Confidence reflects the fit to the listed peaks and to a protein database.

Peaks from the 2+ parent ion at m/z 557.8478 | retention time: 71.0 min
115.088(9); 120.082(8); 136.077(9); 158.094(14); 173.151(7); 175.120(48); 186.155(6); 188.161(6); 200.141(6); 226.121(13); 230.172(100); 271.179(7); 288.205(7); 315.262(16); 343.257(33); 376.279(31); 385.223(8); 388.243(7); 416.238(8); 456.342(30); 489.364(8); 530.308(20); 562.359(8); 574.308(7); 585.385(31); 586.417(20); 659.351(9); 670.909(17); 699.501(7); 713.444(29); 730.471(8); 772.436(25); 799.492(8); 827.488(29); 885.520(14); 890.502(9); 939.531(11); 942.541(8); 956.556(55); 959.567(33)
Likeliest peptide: [TMT6plex]-LIEQNLR
Estimated confidence: almost certain
Alternatives: none close
Modifications: a TMT 6/10/11-plex tag on the N-terminus
Elemental formula: C46[13C]4H88N13[15N]O14
Error: +9.1 ppm
Explained intensity: 57%
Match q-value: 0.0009
Observed mass: 1113.681 Da
Residues whose order the peaks leave open: none
Interpreted peaks:
115.088(9) [none]; 120.082(8) [none]; 136.077(9) [none]; 158.094(14) [y1-17]; 173.151(7) [none]; 175.120(48) [y1]; 186.155(6) [none]; 188.161(6) [none]; 200.141(6) [none]; 226.121(13) [none]; 230.172(100) [cleaved tag]; 271.179(7) [y2-17]; 288.205(7) [y2]; 315.262(16) [a1]; 343.257(33) [b1]; 376.279(31) [none]; 385.223(8) [y3-17]; 388.243(7) [none]; 416.238(8) [none]; 456.342(30) [b2]; 489.364(8) [none]; 530.308(20) [y4]; 562.359(8) [none]; 574.308(7) [none]; 585.385(31) [b3]; 586.417(20) [none]; 659.351(9) [y5]; 670.909(17) [none]; 699.501(7) [none]; 713.444(29) [b4]; 730.471(8) [none]; 772.436(25) [y6]; 799.492(8) [a5]; 827.488(29) [b5]; 885.520(14) [none]; 890.502(9) [none]; 939.531(11) [none]; 942.541(8) [none]; 956.556(55) [none]; 959.567(33) [none]

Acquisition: Taxon: Desulfitobacterium hafniense DCB-2. Experimental condition: strain: DCB-2; material: cells; extract: OFF-Gel peptide fraction; fraction: 07. The proteins underwent trypsin digestion. The peptide ions were fragmented by HCD; the mass spectrometer was Orbitrap Fusion Lumos.